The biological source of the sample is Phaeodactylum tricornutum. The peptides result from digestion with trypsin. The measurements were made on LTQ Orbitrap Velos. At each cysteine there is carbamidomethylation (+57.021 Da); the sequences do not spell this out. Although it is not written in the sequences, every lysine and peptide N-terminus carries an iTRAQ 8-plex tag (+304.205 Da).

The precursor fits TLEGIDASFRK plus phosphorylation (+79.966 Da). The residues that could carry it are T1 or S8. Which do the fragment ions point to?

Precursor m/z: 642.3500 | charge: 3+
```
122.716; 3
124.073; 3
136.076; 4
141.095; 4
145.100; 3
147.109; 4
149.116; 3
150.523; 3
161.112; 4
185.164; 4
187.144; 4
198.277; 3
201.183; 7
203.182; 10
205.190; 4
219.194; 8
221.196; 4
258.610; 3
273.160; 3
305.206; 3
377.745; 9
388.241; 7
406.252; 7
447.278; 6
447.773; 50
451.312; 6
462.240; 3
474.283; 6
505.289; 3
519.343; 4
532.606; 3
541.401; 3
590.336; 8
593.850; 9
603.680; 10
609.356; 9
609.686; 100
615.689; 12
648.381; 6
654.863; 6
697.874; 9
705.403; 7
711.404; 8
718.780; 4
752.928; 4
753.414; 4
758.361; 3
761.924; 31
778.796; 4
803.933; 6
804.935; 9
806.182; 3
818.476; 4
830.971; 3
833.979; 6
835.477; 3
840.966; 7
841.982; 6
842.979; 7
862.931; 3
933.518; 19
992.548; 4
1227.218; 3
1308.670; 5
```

Looking at b1 at 406.252, b4 at 705.403 and b6 at 933.518, the match is with S8, not with T1. Result: site S8, TLEGIDAS[Phospho]FRK.

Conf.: near certain
Labelled peaks: y1 +K 451.312; y3^2 +FR 377.745; b1 +T 406.252; b2 +L 519.343; b3 +E 648.381; b4 +G 705.403; b5 +I 818.476; b6 +D 933.518; y5-98^2 447.773; y6-98^2 505.289; y8-98^2 590.336; y9-98^2 654.863; y10-98^2 711.404; precursor-98^3 609.686